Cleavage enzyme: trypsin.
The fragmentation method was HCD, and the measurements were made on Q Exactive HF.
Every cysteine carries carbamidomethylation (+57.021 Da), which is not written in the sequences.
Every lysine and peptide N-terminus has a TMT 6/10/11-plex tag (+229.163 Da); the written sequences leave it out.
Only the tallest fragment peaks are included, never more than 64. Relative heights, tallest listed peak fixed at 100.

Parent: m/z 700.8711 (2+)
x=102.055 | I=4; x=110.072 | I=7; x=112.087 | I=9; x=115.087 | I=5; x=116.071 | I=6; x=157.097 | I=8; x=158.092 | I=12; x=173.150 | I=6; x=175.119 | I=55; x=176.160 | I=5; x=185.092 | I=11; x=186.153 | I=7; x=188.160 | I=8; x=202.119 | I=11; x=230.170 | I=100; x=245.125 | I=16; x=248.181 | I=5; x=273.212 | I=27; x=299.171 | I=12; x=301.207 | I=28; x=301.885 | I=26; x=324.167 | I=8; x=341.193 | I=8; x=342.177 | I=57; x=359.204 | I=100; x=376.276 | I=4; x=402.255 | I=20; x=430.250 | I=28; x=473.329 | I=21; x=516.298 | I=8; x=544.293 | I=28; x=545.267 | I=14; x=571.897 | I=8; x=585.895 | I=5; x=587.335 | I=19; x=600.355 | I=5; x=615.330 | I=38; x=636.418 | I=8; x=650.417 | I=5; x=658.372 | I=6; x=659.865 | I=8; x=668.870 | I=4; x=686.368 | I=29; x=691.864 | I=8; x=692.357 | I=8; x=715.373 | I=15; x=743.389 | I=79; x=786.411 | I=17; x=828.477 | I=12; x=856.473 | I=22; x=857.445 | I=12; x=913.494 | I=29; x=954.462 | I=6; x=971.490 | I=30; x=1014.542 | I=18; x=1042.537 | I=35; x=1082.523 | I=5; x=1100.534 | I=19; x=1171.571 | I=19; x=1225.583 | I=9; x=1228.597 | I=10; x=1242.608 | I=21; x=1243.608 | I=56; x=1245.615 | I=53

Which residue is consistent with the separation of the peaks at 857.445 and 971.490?
Here the gap is 114.045, a match for asparagine (N) with its residue mass of 114.043.

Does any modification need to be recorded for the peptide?
No.

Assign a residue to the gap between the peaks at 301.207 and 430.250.
A difference of 129.043 is observed; it matches glutamate (E), residue mass 129.043.

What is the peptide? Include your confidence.
AENAAGIGEPSR
Certainty: almost certain

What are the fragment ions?
y3 (359.204) | cleaved tag (230.170) | b6 (743.389) | y3-NH3 (342.177) | y1 (175.119) | b4 (615.330) | b9 (1042.537) | y10 (971.490) | b8 (913.494) | b5 (686.368) | b3 (544.293) | b2 (430.250) | b1 (301.207) | a1 (273.212) | b7 (856.473) | a2 (402.255) | y11 (1100.534) | a4 (587.335) | a9 (1014.542) | y8 (786.411) | y2-NH3 (245.125) | y7 (715.373) | y5 (545.267) | y1-NH3 (158.092) | a7 (828.477) | y9 (857.445) | int(AGIG) (299.171) | int(PS) (185.092) | imm. R-NH3 (112.087) | a3 (516.298) | prec-NH3++ (692.357) | y3-H2O (341.193) | int(PS-CO) (157.097) | prec-H2O++ (691.864) | a5 (658.372) | y10-NH3 (954.462) | y11-H2O (1082.523) | imm. E (102.055)